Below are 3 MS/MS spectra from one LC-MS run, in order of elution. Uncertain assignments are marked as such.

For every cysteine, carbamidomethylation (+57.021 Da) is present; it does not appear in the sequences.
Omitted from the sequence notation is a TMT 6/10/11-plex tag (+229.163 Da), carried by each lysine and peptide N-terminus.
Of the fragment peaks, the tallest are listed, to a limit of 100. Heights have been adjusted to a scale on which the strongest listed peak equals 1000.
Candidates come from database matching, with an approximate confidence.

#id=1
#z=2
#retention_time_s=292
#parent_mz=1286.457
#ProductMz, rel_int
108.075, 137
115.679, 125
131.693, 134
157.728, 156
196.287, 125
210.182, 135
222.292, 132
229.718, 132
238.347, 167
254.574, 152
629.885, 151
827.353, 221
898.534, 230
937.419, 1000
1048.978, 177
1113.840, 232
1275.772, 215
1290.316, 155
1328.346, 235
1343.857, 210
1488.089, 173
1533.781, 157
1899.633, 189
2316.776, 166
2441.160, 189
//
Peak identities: -
Peptide: no reliable match

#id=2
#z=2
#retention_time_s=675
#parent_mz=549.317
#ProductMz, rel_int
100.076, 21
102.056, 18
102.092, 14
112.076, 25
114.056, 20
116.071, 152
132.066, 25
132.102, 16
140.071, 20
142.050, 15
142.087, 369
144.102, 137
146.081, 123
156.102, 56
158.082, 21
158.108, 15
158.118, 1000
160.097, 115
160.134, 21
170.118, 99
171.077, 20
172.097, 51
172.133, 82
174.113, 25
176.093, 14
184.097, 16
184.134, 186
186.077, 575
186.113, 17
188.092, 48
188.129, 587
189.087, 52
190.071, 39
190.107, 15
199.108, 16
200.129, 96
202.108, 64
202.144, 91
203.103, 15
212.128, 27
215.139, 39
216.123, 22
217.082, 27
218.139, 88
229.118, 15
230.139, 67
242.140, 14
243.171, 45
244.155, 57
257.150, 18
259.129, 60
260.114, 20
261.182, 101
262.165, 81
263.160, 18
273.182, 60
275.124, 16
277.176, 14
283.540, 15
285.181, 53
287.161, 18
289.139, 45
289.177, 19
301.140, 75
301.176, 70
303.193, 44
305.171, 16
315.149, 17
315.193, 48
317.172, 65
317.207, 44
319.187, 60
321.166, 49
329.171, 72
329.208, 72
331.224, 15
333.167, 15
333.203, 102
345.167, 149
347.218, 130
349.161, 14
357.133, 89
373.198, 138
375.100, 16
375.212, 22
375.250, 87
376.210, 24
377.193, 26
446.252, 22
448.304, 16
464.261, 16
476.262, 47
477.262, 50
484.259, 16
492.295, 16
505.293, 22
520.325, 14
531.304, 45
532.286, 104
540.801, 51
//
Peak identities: -
Peptide: unassigned

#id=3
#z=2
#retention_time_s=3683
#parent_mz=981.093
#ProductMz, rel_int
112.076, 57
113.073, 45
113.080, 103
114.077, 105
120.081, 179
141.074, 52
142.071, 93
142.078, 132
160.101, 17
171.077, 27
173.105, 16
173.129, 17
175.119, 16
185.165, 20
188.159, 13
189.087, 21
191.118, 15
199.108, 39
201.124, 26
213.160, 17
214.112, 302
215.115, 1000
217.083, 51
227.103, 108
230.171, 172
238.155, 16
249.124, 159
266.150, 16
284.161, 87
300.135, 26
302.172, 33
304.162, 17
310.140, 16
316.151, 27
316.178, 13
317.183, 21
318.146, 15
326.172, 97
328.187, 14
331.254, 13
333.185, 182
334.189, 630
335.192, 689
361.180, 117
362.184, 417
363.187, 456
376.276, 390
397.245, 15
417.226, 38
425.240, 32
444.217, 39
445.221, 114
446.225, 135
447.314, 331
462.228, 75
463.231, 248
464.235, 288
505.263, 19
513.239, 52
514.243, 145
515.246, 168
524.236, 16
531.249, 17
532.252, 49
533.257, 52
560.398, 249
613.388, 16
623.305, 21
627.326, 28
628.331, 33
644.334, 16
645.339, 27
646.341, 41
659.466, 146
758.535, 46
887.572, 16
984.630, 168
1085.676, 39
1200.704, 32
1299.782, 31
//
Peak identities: -
Peptide: not identified

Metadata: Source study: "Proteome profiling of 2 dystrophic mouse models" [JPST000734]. Source species: Mus musculus. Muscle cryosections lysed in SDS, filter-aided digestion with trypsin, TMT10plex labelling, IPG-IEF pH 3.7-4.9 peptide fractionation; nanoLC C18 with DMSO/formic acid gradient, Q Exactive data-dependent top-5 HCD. Sample conditions: strain: C57BL/6 background; material: tibialis anterior muscle; health: mixed: healthy and Duchenne muscular dystrophy models; time: 80 weeks of age; multiplexed genotypes: wild type, mdx, mdx52 (3 mice each); fraction: IEF fraction 41. Cleavage enzyme: trypsin. Spectra were recorded on Q Exactive using HCD fragmentation.